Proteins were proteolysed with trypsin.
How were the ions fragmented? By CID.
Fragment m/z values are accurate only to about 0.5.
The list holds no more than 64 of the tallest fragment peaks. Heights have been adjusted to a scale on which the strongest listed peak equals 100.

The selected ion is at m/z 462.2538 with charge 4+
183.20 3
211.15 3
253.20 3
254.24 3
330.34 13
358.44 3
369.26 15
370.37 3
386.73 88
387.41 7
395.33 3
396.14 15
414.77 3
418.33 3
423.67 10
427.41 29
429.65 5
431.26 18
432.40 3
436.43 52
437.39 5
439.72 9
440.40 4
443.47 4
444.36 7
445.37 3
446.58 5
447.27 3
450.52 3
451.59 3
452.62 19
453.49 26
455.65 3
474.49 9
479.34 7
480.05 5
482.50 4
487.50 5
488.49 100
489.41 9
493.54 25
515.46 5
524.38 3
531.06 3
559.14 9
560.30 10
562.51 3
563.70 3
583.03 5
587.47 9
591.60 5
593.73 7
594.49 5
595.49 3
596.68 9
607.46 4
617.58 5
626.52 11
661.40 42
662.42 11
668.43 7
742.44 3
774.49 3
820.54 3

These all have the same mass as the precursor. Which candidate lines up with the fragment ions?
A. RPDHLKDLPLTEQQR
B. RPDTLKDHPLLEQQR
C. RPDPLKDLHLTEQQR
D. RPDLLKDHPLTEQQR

(D)

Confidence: confident, 99%
What each peak is: 488.49 is b8^2, 436.43 is y7^2, 661.40 is y5, 427.41 is y7-H2O^2, 493.54 is y12^3, 431.26 is y3, 396.14 is b10^3, 369.26 is b3, 626.52 is y10^2, 662.42 is y5 M+1, 560.30 is y4, 562.51 is y9^2, 370.37 is b3 M+1, 254.24 is b2, 432.40 is y3 M+1, 774.49 is y6